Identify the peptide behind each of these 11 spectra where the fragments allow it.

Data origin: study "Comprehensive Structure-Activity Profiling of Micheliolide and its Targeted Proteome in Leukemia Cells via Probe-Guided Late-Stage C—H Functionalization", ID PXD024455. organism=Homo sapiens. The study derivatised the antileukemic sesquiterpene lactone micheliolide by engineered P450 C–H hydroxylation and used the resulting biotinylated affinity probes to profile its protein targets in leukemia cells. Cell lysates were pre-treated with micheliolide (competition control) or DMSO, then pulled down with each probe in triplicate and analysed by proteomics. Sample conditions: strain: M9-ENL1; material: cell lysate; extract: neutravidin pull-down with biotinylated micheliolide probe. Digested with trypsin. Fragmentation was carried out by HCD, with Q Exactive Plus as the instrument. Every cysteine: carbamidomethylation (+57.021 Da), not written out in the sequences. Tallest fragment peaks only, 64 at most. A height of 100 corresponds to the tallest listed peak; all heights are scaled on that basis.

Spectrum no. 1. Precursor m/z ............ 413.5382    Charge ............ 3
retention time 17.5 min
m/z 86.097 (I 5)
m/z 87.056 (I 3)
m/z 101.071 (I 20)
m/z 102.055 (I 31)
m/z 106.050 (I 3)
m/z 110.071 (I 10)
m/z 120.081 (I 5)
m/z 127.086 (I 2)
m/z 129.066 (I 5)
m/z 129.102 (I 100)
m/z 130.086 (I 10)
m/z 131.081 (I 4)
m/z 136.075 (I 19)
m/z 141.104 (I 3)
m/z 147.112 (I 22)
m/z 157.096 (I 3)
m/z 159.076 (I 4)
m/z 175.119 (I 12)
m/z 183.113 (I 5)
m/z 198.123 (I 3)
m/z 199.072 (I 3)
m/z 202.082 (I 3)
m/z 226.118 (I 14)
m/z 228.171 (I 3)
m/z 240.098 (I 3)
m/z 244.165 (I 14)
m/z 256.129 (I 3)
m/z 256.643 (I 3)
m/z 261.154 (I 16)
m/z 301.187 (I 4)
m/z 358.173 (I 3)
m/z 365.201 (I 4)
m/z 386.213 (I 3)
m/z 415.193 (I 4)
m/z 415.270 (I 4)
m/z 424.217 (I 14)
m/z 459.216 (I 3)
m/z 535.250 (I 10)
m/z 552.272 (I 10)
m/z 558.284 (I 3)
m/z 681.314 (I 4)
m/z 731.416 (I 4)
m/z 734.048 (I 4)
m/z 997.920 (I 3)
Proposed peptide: VKNSEEQYNK
Match confidence: 0.99
Precursor error: -0.9 ppm | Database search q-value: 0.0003 | Residues the ladder does not order: V1-K2, N3-E5
Annotation: {"y1": 147.112, "y2": 261.154, "y2++": 131.081, "y3": 424.217, "y4": 552.272, "y5": 681.314, "b2": 228.171, "b5": 558.284, "y1-H2O": 129.102, "y1-NH3": 130.086, "y4-NH3": 535.250, "KNSE internal": 459.216, "immonium N": 87.056, "immonium Q": 101.071, "immonium E": 102.055, "immonium Y": 136.075}

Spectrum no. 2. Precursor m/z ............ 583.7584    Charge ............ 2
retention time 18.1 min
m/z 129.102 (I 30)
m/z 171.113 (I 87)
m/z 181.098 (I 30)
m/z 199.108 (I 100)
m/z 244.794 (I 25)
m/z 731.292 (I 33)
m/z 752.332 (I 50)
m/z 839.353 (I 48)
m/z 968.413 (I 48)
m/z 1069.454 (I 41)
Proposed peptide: PTESASCSTAR
Match confidence: 0.90
Precursor error: -0.9 ppm | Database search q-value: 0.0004 | Residues the ladder does not order: A5-R11
Annotation: {"y7": 752.332, "y8": 839.353, "y9": 968.413, "y10": 1069.454, "b2": 199.108, "b2-H2O": 181.098, "a2": 171.113}

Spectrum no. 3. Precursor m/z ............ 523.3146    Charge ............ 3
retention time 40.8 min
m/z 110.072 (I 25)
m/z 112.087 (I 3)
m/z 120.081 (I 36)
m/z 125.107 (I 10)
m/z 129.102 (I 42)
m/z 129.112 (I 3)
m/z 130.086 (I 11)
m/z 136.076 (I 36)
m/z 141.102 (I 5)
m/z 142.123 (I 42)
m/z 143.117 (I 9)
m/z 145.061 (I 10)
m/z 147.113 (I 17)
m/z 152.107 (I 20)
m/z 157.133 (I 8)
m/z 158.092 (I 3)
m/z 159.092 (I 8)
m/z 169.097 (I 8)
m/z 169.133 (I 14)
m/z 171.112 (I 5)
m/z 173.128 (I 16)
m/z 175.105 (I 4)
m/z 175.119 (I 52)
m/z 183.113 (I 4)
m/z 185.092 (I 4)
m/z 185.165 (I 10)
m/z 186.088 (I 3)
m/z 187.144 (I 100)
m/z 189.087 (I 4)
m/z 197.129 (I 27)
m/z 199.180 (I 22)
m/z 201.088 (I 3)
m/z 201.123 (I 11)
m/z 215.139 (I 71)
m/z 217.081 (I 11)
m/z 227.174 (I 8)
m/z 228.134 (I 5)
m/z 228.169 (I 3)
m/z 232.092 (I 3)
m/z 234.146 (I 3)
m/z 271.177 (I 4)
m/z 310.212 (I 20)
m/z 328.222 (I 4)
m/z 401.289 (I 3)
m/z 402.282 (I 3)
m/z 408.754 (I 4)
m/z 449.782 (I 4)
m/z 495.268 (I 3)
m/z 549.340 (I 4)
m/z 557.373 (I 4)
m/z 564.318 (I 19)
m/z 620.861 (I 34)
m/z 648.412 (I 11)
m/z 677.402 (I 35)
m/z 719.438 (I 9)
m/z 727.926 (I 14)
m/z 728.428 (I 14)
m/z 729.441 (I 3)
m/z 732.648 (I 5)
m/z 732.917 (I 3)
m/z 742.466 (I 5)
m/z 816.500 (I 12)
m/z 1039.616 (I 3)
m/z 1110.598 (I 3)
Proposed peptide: LTILNDRGQGVLIR
Match confidence: 0.99
Precursor error: +0.9 ppm | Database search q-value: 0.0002 | Residues the ladder does not order: N5-D6, G8-Q9, G10-V11
Annotation: {"y1": 175.119, "y3": 401.289, "y5": 557.373, "y7": 742.466, "y8++": 449.782, "y10++": 564.318, "y11++": 620.861, "y12++": 677.402, "y13++": 727.926, "b2": 215.139, "b3": 328.222, "y1-NH3": 158.092, "y2-NH3": 271.177, "y10-NH3": 1110.598, "b2-H2O": 197.129, "b3-H2O": 310.212, "a2": 187.144, "GQ internal": 186.088, "IL-CO internal": 199.180, "IL internal": 227.174, "LN internal": 228.134, "immonium R-NH3": 112.087, "immonium R": 129.112, "y13++ iso1": 728.428}

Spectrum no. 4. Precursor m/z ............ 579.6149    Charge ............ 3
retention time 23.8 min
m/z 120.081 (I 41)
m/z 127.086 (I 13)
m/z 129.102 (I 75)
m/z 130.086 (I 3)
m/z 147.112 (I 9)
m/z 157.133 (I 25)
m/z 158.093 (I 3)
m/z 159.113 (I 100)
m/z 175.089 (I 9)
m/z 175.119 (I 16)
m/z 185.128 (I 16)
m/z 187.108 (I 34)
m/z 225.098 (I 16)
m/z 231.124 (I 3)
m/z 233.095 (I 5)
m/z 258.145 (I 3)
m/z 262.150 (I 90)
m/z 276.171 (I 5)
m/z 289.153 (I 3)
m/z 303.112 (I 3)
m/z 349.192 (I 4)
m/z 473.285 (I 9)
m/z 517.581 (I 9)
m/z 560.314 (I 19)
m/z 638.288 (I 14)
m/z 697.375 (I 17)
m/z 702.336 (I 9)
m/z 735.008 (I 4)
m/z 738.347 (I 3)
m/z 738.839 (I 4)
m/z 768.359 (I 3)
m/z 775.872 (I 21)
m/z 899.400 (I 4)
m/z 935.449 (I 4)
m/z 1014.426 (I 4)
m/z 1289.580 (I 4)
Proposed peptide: SVFKDNQGNVDRDSR
Match confidence: 0.90
Precursor error: -0.5 ppm | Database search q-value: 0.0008 | Residues the ladder does not order: S1-V2, N6-D13
Annotation: {"y1": 175.119, "y2": 262.150, "y11++": 638.288, "y12++": 702.336, "y13++": 775.872, "y13+++": 517.581, "b2": 187.108, "b5++": 289.153, "b13++": 738.347, "y1-NH3": 158.093, "a2": 159.113, "FK internal": 276.171, "immonium F": 120.081}

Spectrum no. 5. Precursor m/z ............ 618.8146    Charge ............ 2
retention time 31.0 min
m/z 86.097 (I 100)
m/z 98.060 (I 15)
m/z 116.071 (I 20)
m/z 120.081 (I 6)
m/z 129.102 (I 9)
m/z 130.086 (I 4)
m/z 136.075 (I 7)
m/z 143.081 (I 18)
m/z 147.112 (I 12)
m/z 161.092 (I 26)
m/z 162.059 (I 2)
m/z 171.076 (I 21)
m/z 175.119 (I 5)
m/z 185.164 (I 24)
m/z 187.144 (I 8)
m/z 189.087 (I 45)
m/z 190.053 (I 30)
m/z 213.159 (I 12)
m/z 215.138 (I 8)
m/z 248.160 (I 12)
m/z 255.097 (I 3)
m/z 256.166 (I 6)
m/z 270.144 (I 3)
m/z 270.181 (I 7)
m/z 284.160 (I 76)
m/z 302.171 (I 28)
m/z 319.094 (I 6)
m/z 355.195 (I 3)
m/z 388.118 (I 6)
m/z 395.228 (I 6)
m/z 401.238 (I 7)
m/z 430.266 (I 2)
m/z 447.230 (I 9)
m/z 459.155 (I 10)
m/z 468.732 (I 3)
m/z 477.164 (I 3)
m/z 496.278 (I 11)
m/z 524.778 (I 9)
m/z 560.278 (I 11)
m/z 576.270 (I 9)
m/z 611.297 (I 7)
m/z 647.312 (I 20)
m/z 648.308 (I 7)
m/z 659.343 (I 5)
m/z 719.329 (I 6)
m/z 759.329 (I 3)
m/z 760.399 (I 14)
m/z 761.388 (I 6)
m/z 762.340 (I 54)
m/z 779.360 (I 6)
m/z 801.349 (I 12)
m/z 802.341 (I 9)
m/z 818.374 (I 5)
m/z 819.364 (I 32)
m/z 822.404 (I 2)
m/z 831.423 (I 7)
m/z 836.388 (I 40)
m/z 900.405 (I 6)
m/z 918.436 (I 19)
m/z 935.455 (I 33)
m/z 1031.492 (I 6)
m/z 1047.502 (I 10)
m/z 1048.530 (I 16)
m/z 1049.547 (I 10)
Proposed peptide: TSIEEKMTAAR
Match confidence: 0.75
Not ruled out: another sequence or form (0.25)
Annotation: {"y1": 175.119, "y8": 935.455, "y9": 1048.530, "y9++": 524.778, "b2": 189.087, "b3": 302.171, "y8-NH3": 918.436, "b2-H2O": 171.076, "b3-H2O": 284.160, "a2": 161.092, "AA internal": 143.081, "immonium L/I": 86.097}

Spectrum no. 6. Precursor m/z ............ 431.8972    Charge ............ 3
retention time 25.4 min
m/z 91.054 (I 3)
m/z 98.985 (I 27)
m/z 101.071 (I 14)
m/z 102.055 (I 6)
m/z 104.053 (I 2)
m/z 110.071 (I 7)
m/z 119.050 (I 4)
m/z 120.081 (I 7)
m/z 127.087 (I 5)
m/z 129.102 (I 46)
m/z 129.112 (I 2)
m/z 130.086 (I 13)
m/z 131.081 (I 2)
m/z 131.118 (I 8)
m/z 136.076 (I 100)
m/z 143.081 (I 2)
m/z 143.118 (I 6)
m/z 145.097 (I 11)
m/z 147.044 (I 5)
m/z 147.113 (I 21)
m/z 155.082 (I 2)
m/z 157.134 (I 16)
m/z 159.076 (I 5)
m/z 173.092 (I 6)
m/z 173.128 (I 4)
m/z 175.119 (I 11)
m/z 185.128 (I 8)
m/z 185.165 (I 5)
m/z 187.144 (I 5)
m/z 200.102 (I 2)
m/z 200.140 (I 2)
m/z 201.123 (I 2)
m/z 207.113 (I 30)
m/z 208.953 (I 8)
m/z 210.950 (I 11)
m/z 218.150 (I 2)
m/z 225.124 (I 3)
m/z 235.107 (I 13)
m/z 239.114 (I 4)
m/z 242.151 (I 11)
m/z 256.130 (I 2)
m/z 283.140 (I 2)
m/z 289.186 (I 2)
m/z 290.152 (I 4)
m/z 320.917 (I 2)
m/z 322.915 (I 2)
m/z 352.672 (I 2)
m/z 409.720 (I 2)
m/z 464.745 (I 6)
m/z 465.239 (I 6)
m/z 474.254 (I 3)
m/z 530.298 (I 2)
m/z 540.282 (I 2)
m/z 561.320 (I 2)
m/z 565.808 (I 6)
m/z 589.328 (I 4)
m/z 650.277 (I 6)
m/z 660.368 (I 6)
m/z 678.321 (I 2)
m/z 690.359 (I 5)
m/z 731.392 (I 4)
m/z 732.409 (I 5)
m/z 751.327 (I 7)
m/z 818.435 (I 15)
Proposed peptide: YALQSAAGKDAAK
Match confidence: 0.99
Precursor error: -2.1 ppm | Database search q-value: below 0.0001 | Residues the ladder does not order: L3-Q4, S5-A6, G8-D10
Annotation: {"y1": 147.113, "y2": 218.150, "y3": 289.186, "y3++": 145.097, "y6": 589.328, "y7": 660.368, "y9": 818.435, "y9++": 409.720, "y11++": 530.298, "y12++": 565.808, "b2": 235.107, "y1-H2O": 129.102, "y1-NH3": 130.086, "y2-H2O": 200.140, "y2-NH3": 201.123, "y10-H2O++": 464.745, "y10-NH3++": 465.239, "a2": 207.113, "SA-CO internal": 131.081, "AA internal": 143.081, "AL-CO internal": 157.134, "SA internal": 159.076, "AL internal": 185.128, "AAG internal": 200.102, "LQ internal": 242.151, "immonium Q": 101.071, "immonium Y": 136.076}

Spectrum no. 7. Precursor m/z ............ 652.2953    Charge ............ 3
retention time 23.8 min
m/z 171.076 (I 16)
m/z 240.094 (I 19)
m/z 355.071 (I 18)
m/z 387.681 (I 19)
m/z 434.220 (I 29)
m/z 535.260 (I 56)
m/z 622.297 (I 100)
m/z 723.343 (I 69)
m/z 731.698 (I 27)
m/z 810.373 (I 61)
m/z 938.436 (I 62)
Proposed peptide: EQTRPSCSAGASTSTAMGR
Match confidence: 0.90
Precursor error: +0.4 ppm | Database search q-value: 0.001 | Residues the ladder does not order: E1-A9, G10-A11, A16-R19
Annotation: {"y4": 434.220, "y5": 535.260, "y6": 622.297, "y7": 723.343, "y8": 810.373, "y10": 938.436, "b2-H2O": 240.094}

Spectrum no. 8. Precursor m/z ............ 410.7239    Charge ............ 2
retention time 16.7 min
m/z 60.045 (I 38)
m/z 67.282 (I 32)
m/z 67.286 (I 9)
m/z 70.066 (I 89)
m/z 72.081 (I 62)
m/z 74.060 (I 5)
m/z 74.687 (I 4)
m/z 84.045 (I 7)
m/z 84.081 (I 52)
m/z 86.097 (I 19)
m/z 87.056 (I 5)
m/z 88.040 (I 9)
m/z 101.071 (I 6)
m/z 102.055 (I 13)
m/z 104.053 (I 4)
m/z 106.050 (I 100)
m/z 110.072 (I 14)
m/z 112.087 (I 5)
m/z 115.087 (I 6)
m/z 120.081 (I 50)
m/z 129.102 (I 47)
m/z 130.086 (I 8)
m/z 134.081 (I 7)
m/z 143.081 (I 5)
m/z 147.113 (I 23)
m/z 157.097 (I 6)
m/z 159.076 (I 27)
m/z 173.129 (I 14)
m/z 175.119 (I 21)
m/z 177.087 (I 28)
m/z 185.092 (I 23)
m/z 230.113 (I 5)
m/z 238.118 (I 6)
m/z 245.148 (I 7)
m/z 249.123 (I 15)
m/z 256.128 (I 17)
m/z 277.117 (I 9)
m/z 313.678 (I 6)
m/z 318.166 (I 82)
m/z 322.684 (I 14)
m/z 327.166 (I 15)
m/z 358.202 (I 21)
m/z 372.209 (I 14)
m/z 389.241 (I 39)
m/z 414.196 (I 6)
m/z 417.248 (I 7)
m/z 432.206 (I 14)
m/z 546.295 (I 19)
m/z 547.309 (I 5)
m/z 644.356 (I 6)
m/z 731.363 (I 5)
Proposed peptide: KTDSIEK
Match confidence: 0.50
Not ruled out: another sequence or form (0.50)
Annotation: {"y1": 147.113, "y3": 389.241, "b4": 432.206, "y1-H2O": 129.102, "y1-NH3": 130.086, "y3-NH3": 372.209, "b3-H2O": 327.166, "b4-H2O": 414.196, "immonium S": 60.045, "immonium T": 74.060, "immonium E-H2O": 84.045, "immonium K-NH3": 84.081, "immonium L/I": 86.097, "immonium D": 88.040, "immonium E": 102.055}

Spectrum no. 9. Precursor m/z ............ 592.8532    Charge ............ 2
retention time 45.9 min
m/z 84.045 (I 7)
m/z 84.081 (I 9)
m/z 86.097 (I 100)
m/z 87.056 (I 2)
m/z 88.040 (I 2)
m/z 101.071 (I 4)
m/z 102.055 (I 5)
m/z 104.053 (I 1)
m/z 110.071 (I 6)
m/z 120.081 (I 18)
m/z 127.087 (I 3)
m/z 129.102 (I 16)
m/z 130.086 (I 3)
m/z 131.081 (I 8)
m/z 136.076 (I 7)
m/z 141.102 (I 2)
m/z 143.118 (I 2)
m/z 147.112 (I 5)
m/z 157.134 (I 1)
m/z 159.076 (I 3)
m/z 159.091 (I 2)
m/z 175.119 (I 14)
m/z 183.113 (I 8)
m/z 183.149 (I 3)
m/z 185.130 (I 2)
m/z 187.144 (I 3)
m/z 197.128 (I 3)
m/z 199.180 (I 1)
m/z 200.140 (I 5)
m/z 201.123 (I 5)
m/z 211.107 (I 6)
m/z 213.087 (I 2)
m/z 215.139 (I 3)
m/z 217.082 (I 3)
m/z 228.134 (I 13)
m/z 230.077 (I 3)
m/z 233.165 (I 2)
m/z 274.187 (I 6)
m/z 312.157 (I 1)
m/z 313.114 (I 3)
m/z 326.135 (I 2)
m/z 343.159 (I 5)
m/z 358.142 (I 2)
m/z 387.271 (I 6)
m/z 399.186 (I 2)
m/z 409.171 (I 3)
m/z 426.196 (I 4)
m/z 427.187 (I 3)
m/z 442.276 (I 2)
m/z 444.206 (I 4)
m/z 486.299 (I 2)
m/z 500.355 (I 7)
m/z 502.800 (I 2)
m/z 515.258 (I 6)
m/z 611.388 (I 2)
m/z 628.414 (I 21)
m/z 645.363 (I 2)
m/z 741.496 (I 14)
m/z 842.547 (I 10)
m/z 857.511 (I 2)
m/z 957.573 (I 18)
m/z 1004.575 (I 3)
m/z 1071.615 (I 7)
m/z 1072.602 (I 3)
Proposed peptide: LNDTIQLLVR
Match confidence: 0.99
Precursor error: -0.5 ppm | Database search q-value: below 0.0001 | Residues the ladder does not order: none
Annotation: {"y1": 175.119, "y2": 274.187, "y3": 387.271, "y4": 500.355, "y5": 628.414, "y6": 741.496, "y7": 842.547, "y8": 957.573, "y9": 1071.615, "b2": 228.134, "b3": 343.159, "b4": 444.206, "y5-NH3": 611.388, "b2-NH3": 211.107, "b3-NH3": 326.135, "b4-H2O": 426.196, "b4-NH3": 427.187, "a2": 200.140, "TI-CO internal": 187.144, "TI-H2O internal": 197.128, "TI internal": 215.139, "DT internal": 217.082, "ND internal": 230.077, "immonium Q-NH3": 84.045, "immonium L/I": 86.097, "immonium N": 87.056, "immonium D": 88.040, "immonium Q": 101.071}

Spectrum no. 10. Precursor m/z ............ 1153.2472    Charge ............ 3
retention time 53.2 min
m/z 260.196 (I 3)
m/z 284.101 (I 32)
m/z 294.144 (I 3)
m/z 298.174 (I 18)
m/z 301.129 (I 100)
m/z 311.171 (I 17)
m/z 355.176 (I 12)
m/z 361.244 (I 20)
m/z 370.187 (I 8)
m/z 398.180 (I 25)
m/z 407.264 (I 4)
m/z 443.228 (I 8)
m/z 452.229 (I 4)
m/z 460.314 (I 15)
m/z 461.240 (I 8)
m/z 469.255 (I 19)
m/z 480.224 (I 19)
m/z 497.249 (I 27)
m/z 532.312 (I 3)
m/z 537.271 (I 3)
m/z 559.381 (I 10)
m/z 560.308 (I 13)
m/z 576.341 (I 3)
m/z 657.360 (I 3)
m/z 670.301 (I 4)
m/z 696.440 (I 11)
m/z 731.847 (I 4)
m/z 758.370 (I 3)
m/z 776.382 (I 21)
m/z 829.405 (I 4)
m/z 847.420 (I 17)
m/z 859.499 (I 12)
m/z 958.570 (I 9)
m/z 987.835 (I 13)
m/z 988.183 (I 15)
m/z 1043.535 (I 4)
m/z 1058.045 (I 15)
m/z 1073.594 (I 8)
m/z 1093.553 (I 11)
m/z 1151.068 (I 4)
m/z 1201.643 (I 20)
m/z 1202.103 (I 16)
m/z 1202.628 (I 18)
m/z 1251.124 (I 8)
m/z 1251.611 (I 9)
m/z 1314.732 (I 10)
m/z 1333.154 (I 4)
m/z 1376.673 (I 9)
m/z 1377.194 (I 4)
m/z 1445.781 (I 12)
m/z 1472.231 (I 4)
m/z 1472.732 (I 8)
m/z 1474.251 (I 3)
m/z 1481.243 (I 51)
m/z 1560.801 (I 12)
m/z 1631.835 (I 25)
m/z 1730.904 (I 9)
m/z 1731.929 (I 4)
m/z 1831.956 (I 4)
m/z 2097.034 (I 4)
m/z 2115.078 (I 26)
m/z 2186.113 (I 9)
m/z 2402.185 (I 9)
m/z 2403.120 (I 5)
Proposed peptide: WNPVPLSYVTDAPDATVADMLQDVYHVVTLK
Match confidence: 0.99
Precursor error: -2.2 ppm | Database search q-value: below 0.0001 | Residues the ladder does not order: W1-N2, P5-Y8, P13-A15, L30-K31
Annotation: {"y2": 260.196, "y3": 361.244, "y4": 460.314, "y5": 559.381, "y6": 696.440, "y7": 859.499, "y8": 958.570, "y9": 1073.594, "y10": 1201.643, "y11": 1314.732, "y12": 1445.781, "y13": 1560.801, "y14": 1631.835, "y15": 1730.904, "y16": 1831.956, "y19": 2115.078, "y19++": 1058.045, "y20": 2186.113, "y20++": 1093.553, "y21++": 1151.068, "y22": 2402.185, "y23++": 1251.124, "y27++": 1481.243, "b2": 301.129, "b3": 398.180, "b4": 497.249, "y19-H2O": 2097.034, "y27-H2O++": 1472.231, "y27-NH3++": 1472.732, "b2-NH3": 284.101, "b4-NH3": 480.224, "a3": 370.187, "a4": 469.255, "PLS internal": 298.174, "NPV internal": 311.171, "PVPL internal": 407.264, "PLSY internal": 461.240, "PLSYV internal": 560.308, "PVPLSY internal": 657.360}

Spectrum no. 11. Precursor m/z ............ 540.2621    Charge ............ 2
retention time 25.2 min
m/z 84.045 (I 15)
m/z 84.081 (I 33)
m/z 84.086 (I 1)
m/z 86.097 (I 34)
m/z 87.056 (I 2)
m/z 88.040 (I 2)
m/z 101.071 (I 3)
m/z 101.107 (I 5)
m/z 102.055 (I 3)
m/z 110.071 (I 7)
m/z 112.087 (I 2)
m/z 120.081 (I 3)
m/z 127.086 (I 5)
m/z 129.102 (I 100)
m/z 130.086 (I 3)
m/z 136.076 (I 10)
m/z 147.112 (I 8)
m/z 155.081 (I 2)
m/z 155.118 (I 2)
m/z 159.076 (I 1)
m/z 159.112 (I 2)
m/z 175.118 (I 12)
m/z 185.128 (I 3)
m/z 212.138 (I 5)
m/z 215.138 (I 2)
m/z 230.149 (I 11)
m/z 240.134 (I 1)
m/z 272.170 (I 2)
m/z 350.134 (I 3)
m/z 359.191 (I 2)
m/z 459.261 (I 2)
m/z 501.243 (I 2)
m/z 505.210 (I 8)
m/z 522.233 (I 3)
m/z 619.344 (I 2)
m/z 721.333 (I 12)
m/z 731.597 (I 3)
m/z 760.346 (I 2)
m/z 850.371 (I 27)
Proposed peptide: TKEGYYYR
Match confidence: 0.95
Precursor error: +1.2 ppm | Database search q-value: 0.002 | Residues the ladder does not order: T1-K2, G4-Y5
Annotation: {"y1": 175.118, "y3": 501.243, "y5": 721.333, "y6": 850.371, "b2": 230.149, "b3": 359.191, "b2-H2O": 212.138, "EGY internal": 350.134, "immonium E-H2O": 84.045, "immonium K-NH3": 84.081, "immonium K": 101.107, "immonium E": 102.055, "immonium R-NH3": 112.087, "immonium Y": 136.076}